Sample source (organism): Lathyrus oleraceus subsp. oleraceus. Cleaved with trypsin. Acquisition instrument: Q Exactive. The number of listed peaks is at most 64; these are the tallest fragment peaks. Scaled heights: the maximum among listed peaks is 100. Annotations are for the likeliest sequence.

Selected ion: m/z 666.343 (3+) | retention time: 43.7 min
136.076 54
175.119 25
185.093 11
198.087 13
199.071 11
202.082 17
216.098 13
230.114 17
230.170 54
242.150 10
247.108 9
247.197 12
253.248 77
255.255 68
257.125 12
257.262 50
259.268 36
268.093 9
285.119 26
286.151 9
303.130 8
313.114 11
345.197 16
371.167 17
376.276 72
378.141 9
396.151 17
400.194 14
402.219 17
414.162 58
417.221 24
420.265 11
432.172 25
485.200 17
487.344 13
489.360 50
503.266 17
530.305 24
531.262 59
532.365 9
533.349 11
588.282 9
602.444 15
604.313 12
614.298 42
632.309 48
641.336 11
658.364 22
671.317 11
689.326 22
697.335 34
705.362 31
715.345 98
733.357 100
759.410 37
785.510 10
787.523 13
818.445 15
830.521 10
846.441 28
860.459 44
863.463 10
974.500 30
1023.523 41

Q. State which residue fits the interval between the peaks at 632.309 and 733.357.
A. Subtraction gives 101.048, which matches the residue mass of threonine (T) (101.048).

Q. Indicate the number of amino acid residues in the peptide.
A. Peptide length = 15 residues.

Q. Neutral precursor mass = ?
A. With 1.00728 as the proton mass, (m/z − 1.00728) × 3 = 1996.007 Da.

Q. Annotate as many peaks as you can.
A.
- 175.119: y1
- 417.221: y3
- 530.305: y4
- 658.364: y5
- 759.410: y6
- 860.459: y7
- 1023.523: y8
- 345.197: b1
- 402.219: b2
- 531.262: b3
- 632.309: b4
- 733.357: b5
- 846.441: b6
- 974.500: b7
- 286.151: y2-NH3
- 400.194: y3-NH3
- 641.336: y5-NH3
- 614.298: b4-H2O
- 715.345: b5-H2O
- 503.266: a3
- 604.313: a4
- 705.362: a5
- 818.445: a6
- 230.114: int. TQ
- 242.150: int. LQ
- 136.076: immonium Y
- 230.170: cleaved tag

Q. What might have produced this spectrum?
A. (tmt)-DGETTLQYTTQINQR - 0.99

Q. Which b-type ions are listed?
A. b1, b2, b3, b4, b5, b6 and b7.

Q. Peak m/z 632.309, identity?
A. m/z 632.309 is due to b4, that is, the first 4 residues (DGET), charge 1+.